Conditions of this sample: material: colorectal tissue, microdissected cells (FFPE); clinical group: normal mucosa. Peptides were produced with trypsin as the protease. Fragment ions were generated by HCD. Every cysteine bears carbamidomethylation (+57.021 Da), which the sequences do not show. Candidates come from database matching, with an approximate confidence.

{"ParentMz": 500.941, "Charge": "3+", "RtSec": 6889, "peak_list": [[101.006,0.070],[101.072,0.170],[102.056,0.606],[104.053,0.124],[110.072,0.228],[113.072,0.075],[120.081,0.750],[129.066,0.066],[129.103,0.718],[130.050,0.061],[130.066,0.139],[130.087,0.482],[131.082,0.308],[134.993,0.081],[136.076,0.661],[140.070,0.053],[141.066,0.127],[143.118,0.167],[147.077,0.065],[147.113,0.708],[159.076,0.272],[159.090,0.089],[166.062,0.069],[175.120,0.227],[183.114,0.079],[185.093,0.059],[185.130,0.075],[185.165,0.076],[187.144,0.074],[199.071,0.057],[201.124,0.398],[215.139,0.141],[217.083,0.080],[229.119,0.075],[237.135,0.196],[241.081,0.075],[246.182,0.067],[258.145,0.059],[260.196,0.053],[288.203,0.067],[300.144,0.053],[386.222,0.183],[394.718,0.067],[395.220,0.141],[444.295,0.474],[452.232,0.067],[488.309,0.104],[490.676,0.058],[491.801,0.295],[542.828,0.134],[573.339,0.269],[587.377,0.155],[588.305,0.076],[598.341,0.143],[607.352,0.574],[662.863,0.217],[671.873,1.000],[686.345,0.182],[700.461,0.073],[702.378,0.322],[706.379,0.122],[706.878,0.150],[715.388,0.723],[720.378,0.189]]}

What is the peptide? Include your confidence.
ASEERLLEEGVLR, probability 0.99

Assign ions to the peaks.
175.120 y1 | 288.203 y2 | 444.295 y4 | 573.339 y5 | 702.378 y6 | 542.828 y9^2 | 607.352 y10^2 | 671.873 y11^2 | 715.388 y12^2 | 159.076 b2 | 686.345 b6 | 598.341 y10-H2O^2 | 662.863 y11-H2O^2 | 706.379 y12-H2O^2 | 706.878 y12-NH3^2 | 141.066 b2-H2O | 131.082 a2 | 102.056 Imm-E

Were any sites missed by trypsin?
1; cleavage was missed after R5.

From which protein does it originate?
Pyridoxal-dependent decarboxylase domain-containing protein 1 (PDXDC1, Q6P996), residues 627 to 639.

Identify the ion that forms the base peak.
Ion y11^2 is the peak at m/z 671.873: the last 11 residues (EERLLEEGVLR), charge 2+.

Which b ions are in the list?
b2 and b6.